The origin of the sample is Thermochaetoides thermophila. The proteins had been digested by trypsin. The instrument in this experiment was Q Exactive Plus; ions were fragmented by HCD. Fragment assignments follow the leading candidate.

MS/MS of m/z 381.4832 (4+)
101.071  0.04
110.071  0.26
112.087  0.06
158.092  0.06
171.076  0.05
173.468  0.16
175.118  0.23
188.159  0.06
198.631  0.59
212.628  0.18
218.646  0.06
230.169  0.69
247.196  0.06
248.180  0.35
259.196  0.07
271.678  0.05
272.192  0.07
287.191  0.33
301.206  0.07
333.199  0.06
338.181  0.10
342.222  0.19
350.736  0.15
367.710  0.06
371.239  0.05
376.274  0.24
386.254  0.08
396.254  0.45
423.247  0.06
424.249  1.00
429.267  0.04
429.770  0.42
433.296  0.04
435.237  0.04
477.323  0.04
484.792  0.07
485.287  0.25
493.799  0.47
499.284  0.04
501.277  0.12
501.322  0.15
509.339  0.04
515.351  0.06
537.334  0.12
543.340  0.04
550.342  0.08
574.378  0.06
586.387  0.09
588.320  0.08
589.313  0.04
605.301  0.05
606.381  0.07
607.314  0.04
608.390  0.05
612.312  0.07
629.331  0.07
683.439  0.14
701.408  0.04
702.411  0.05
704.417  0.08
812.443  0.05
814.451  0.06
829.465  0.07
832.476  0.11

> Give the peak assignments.
mz,ion
376.27,y1+
350.74,y4++
386.25,y5++
429.77,y6++
493.80,y7++
550.34,y8++
287.19,b1+
424.25,b2+
212.63,b2++
537.33,b3+
333.20,b4++
515.35,y2-NH3+
586.39,y3-NH3+
683.44,y4-NH3+
342.22,y4-NH3++
484.79,y7-H2O++
485.29,y7-NH3++
367.71,b5-H2O++
259.20,a1+
396.25,a2+
509.34,a3+
101.07,Imm-Q
110.07,Imm-H
112.09,Imm-R-NH3
230.17,tag ion

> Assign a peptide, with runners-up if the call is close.
1. [TMT6plex]-GHIQSAPARK[TMT6plex], confident, 99%

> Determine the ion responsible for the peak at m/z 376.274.
That peak, m/z 376.274, is y1+: the last residue (K), charge 1+.

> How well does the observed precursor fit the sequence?
The calculated m/z is 381.4859, so the error is -7.1 ppm.